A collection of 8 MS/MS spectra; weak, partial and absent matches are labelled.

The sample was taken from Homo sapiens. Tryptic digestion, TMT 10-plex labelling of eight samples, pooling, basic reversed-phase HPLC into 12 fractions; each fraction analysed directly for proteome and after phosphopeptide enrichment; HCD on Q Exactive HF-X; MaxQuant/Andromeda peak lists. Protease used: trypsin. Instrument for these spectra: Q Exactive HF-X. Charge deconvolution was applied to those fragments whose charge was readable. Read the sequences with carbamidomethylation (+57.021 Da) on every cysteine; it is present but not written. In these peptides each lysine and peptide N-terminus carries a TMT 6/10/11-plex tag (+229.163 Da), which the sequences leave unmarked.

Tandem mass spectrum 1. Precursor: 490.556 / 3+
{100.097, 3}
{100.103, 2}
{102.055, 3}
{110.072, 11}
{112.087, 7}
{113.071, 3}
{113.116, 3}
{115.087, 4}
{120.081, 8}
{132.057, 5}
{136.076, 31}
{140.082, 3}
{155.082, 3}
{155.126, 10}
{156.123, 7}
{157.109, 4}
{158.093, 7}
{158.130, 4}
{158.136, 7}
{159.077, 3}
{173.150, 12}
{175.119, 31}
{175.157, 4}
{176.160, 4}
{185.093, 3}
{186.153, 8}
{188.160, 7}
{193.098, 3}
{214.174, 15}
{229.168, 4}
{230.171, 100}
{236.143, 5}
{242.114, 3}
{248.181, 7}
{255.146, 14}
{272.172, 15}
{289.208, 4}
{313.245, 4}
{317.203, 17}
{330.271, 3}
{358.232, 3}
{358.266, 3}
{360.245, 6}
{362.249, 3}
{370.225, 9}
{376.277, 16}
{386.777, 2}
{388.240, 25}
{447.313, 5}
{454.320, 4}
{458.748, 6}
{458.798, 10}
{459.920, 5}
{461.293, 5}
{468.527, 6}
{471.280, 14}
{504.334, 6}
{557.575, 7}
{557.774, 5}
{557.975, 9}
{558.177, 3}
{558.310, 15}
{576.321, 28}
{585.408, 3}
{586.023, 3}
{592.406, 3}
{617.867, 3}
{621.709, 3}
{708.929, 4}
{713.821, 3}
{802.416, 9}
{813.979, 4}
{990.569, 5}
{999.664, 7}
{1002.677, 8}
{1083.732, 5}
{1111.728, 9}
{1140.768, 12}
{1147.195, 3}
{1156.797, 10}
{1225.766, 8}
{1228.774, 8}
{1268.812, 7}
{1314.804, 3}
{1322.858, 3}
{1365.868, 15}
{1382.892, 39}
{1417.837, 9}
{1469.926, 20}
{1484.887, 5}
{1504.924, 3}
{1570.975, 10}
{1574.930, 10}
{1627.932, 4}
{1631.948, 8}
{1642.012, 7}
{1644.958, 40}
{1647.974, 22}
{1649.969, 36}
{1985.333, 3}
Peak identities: none
Top candidate: unassigned
Measured neutral mass: 1468.646 Da

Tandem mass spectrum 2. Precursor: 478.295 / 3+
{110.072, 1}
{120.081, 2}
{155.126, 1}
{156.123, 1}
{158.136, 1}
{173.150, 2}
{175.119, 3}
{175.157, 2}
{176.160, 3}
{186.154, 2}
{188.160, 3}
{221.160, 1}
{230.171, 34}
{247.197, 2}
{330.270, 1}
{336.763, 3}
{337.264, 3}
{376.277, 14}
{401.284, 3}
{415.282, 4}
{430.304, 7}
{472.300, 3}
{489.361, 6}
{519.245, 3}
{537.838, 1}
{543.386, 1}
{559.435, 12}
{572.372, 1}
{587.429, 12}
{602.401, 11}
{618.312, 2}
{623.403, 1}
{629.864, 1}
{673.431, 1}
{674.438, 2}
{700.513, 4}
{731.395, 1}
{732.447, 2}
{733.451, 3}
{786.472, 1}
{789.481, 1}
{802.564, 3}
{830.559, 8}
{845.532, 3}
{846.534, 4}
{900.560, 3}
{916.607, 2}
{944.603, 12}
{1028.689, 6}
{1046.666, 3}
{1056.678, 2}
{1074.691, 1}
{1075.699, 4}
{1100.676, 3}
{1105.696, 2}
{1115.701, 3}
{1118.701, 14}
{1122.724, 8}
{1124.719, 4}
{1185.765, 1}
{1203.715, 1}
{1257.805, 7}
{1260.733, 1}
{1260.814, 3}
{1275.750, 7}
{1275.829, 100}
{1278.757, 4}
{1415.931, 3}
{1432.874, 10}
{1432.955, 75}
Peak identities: y1 = 175.119, tag ion = 230.171, b2 = 519.245, y7^2 = 537.838, y3-17 = 572.372, b3 = 618.312, b4 = 731.395, precursor = 1432.874
Top candidate: ECVLLKGR
Conf.: 70%
Next best: anything else 30%
Measured neutral mass: 1431.863 Da

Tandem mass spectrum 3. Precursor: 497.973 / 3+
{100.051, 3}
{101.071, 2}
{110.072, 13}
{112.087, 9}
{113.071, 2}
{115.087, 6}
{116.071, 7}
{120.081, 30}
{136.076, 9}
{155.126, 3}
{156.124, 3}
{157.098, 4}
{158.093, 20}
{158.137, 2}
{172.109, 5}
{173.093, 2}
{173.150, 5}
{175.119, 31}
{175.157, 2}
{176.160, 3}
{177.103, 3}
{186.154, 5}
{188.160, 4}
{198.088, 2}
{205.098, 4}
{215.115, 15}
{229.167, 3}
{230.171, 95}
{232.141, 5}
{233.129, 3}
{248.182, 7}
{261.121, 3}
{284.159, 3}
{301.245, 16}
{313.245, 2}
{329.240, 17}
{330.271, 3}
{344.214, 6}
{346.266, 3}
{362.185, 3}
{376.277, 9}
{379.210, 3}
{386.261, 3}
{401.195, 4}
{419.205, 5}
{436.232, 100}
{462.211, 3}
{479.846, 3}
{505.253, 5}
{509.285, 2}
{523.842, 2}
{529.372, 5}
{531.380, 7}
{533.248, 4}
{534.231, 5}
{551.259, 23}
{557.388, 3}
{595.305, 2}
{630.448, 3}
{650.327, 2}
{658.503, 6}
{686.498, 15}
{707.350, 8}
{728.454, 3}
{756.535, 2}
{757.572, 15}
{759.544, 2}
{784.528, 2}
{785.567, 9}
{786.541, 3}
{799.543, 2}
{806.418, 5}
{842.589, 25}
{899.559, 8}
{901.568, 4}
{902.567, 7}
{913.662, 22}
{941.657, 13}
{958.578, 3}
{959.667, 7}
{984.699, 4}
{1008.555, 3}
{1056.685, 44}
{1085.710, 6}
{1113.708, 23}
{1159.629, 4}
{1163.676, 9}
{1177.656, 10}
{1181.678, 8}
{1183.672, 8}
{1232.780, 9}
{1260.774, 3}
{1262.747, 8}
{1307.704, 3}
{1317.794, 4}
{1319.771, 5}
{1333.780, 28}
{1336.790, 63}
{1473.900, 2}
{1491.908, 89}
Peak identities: none
Top candidate: no peptide assigned
Measured neutral mass: 1490.897 Da

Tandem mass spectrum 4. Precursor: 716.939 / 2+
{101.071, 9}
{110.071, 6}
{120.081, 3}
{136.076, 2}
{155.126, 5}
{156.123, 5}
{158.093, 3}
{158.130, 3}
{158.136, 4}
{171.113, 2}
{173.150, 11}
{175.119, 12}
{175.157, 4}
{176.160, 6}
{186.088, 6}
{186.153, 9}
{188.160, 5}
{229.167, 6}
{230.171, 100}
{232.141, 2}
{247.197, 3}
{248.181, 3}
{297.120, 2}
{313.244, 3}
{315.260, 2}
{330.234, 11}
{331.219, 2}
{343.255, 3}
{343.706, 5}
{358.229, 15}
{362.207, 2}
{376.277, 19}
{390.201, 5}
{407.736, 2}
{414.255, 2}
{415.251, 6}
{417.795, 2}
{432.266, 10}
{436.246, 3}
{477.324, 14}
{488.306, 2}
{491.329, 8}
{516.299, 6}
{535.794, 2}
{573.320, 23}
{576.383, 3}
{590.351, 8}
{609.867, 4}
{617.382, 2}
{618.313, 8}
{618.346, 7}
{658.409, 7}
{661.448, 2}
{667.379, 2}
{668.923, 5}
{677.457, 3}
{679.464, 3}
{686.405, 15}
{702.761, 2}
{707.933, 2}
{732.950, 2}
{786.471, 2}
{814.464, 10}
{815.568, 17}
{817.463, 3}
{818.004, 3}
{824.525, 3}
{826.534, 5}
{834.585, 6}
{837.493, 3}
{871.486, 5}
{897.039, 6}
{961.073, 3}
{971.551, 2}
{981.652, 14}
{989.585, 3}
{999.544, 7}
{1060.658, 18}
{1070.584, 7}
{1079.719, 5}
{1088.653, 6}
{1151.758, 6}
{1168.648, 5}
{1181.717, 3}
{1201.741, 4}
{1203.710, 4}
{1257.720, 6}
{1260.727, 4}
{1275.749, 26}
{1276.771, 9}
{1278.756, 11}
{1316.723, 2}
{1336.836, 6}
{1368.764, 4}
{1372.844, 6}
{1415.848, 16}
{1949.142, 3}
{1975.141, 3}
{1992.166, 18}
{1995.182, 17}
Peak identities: y1-17 = 158.093, y1 = 175.119, tag ion = 230.171, y2 = 232.141, a1 = 362.207, b1 = 390.201, b3 = 618.313, precursor-18^2 = 707.933, y5 = 815.568, a5 = 1060.658, b5 = 1088.653, b6 = 1201.741
Top candidate: CIDKIIGR
Conf.: 55%
Next best: anything else 45%
Measured neutral mass: 1431.863 Da

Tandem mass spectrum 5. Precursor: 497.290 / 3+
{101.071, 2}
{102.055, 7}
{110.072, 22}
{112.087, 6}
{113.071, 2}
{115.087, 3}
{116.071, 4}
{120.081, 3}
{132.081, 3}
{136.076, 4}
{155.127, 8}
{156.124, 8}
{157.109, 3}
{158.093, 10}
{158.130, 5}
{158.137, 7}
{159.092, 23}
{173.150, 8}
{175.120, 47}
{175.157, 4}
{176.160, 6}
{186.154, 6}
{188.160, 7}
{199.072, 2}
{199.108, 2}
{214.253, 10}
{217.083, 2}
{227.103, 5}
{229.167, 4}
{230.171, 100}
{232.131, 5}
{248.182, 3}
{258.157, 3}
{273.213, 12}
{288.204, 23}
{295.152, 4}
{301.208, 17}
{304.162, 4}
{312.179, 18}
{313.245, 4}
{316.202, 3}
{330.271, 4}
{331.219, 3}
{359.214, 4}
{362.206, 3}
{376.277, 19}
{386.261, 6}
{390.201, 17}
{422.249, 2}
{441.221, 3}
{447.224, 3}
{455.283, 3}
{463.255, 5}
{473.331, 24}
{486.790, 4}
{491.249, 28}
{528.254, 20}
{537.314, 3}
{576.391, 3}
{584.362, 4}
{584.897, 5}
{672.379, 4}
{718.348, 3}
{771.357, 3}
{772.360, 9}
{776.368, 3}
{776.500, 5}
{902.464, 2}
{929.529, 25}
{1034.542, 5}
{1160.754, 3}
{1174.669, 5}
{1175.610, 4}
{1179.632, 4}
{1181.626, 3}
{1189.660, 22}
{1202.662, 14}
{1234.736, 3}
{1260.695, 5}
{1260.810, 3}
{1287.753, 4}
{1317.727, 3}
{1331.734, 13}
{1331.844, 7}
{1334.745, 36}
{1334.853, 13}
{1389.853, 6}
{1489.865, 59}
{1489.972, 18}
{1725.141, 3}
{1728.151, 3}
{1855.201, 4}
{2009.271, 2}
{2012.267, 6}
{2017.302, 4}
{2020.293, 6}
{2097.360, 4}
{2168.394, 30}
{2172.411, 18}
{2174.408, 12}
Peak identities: Imm-E = 102.055, Imm-R-17 = 112.087, y1-18 = 157.109, y1-17 = 158.093, y1 = 175.120, tag ion = 230.171, a1 = 273.213, y2 = 288.204, b1 = 301.208, b3 = 455.283, b5^2 = 486.790, b6^2 = 537.314, a7 = 1174.669, y8 = 1189.660, b7 = 1202.662, precursor = 1489.865
Top candidate: APGCKTELR
Conf.: 85%
Next best: anything else 15%
PTMs: only the fixed ones
Measured neutral mass: 1488.848 Da

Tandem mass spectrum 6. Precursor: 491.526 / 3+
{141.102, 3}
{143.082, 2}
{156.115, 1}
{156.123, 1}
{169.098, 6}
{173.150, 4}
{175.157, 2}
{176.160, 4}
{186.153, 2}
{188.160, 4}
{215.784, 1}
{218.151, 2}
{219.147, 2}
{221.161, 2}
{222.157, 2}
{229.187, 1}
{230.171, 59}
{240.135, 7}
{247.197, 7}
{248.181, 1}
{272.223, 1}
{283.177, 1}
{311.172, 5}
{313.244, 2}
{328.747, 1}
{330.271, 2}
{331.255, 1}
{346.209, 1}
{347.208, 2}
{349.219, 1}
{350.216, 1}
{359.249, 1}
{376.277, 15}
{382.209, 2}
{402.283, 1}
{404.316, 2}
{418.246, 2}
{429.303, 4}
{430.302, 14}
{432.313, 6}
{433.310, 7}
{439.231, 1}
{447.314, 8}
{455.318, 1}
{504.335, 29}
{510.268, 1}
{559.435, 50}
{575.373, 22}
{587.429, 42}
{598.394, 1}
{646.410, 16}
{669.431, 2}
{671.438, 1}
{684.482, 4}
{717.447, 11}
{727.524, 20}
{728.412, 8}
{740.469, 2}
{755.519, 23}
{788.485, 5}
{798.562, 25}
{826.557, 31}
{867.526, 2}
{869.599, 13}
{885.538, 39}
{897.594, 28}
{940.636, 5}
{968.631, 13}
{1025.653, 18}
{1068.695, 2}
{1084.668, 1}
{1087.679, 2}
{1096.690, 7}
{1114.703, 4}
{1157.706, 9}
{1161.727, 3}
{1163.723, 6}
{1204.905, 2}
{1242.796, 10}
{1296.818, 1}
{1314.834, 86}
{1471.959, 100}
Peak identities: none
Top candidate: no confident match
Measured neutral mass: 1471.556 Da

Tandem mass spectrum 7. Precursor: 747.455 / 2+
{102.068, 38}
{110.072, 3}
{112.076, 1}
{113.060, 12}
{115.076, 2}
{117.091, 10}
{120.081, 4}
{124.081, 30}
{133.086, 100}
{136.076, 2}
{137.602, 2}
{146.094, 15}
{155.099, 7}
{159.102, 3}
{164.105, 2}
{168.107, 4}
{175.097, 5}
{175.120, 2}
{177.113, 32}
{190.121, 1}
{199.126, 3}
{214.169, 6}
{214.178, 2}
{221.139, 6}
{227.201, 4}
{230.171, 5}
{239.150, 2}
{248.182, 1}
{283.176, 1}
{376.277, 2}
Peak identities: none
Top candidate: unknown
Measured neutral mass: 1492.895 Da

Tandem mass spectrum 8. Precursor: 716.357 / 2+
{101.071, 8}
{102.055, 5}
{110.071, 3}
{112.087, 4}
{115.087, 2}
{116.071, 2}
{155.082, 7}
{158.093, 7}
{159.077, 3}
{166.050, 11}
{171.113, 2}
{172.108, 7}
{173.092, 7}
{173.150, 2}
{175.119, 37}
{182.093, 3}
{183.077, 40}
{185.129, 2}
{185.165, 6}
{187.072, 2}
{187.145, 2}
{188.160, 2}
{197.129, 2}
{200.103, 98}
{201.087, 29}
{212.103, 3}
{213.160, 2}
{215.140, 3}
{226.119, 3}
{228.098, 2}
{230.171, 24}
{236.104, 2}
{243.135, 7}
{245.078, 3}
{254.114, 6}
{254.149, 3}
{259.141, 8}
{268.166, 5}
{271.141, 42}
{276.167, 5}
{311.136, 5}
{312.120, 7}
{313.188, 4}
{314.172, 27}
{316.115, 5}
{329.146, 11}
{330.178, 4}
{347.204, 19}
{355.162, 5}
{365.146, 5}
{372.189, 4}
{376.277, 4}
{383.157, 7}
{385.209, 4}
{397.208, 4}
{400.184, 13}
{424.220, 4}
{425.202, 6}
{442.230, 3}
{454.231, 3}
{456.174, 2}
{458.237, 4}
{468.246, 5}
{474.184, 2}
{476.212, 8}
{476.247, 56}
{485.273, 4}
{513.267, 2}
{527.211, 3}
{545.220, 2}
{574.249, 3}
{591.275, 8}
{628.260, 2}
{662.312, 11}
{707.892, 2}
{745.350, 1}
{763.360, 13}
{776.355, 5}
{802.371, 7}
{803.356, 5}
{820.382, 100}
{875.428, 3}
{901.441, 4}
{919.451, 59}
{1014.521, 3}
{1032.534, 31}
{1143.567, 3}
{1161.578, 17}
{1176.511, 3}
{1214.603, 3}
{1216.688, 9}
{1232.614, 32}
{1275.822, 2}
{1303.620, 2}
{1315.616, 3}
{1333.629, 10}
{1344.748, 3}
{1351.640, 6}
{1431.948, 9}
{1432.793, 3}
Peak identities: none
Top candidate: no confident match
Measured neutral mass: 1430.699 Da